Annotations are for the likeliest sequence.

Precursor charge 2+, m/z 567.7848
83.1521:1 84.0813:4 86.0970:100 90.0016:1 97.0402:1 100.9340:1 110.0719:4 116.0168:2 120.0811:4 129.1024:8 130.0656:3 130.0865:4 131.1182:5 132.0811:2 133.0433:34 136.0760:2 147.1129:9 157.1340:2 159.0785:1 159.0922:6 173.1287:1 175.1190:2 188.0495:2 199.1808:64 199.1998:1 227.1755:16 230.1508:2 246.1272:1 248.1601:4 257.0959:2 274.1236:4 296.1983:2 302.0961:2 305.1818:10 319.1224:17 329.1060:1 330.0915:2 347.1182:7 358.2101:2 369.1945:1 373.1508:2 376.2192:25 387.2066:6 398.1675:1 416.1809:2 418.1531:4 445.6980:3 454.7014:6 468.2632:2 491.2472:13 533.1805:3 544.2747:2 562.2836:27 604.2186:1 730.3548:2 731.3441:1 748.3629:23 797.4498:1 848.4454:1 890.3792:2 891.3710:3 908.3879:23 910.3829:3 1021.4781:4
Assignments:
| m/z | ion |
|---|---|
| 147.1129 | y(1)+ |
| 248.1601 | y(2)+ |
| 305.1818 | y(3)+ |
| 376.2192 | y(4)+ |
| 491.2472 | y(5)+ |
| 246.1272 | y(5)++ |
| 562.2836 | y(6)+ |
| 748.3629 | y(7)+ |
| 908.3879 | y(8)+ |
| 454.7014 | y(8)++ |
| 1021.4781 | y(9)+ |
| 227.1755 | b(2)+ |
| 387.2066 | b(3)+ |
| 129.1024 | y(1)-H2O+ |
| 130.0865 | y(1)-NH3+ |
| 230.1508 | y(2)-H2O+ |
| 358.2101 | y(4)-H2O+ |
| 544.2747 | y(6)-H2O+ |
| 730.3548 | y(7)-H2O+ |
| 890.3792 | y(8)-H2O+ |
| 891.3710 | y(8)-NH3+ |
| 445.6980 | y(8)-H2O++ |
| 369.1945 | b(3)-H2O+ |
| 199.1808 | a(2)+ |
| 159.0785 | internal GT |
| 274.1236 | internal LC[+57.0215] |
| 319.1224 | internal C[+57.0215]W-CO |
| 347.1182 | internal C[+57.0215]W |
| 373.1508 | internal WAD |
| 418.1531 | internal C[+57.0215]WA |
| 533.1805 | internal C[+57.0215]WAD |
| 84.0813 | K-NH3 immonium |
| 86.0970 | L/I immonium |
| 133.0433 | C(cam) immonium |
| 159.0922 | W immonium |
Matches:
- LLC[+57.0215]WADAGTK	99%
Modifications: carbamidomethylation on C3 | Molecular formula: C50H79N13O15S | Precursor error: +1.0 ppm | Share of listed intensity explained: 89% | Bond coverage: 9 of 9

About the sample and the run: The analysed material came from Sus scrofa domesticus. Sample conditions: material: decellularized heart extracellular matrix hydrogel. The proteins were cleaved with trypsin. Run on Q Exactive HF, fragmented with HCD.